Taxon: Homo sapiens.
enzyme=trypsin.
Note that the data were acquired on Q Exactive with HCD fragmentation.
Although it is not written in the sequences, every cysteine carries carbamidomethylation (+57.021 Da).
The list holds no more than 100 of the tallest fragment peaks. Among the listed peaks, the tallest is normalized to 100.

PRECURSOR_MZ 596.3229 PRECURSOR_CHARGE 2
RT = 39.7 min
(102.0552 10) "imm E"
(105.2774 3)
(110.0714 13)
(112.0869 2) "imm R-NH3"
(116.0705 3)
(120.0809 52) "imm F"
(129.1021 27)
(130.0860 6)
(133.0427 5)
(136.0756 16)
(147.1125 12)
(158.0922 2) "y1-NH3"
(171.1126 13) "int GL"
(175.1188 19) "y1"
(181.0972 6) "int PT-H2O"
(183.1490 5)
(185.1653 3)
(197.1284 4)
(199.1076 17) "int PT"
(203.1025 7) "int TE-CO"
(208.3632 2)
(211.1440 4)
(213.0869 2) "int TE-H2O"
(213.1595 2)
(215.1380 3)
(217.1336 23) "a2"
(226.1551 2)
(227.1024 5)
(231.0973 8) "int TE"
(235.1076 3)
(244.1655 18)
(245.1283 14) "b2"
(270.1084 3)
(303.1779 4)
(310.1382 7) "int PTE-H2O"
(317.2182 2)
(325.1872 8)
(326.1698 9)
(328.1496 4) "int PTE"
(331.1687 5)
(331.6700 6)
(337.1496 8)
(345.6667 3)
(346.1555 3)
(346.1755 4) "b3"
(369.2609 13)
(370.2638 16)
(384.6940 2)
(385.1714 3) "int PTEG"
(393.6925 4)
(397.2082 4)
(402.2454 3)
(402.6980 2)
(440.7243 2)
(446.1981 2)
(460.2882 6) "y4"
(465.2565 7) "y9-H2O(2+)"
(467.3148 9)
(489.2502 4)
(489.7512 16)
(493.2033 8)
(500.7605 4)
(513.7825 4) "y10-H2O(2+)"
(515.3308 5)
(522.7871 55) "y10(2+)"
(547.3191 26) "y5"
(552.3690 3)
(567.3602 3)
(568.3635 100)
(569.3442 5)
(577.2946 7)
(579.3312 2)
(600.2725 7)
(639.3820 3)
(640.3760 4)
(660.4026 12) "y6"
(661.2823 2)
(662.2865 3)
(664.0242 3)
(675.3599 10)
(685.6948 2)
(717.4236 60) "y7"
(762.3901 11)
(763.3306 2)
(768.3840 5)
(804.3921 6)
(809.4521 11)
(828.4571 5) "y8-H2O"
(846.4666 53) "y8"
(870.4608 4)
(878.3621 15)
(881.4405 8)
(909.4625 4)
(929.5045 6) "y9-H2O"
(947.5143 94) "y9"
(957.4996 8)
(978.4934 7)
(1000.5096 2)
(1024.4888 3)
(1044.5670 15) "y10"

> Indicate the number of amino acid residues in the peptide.
The peptide has 11 residues.

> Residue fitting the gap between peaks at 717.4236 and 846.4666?
The distance between the peaks is 129.0430, which fits the residue mass of glutamate (E), 129.0426.

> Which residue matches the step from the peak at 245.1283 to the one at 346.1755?
Observed 101.0472, residue mass 101.0477, matched to threonine (T).

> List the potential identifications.
FPTEGLSSVVR
Confidence: 0.99
Close rivals: none in contention

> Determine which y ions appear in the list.
y1, y4, y5, y6, y7, y8, y9 and y10.

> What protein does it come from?
von Willebrand factor A domain-containing protein 8 (VWA8, A3KMH1), residues 990 to 1000.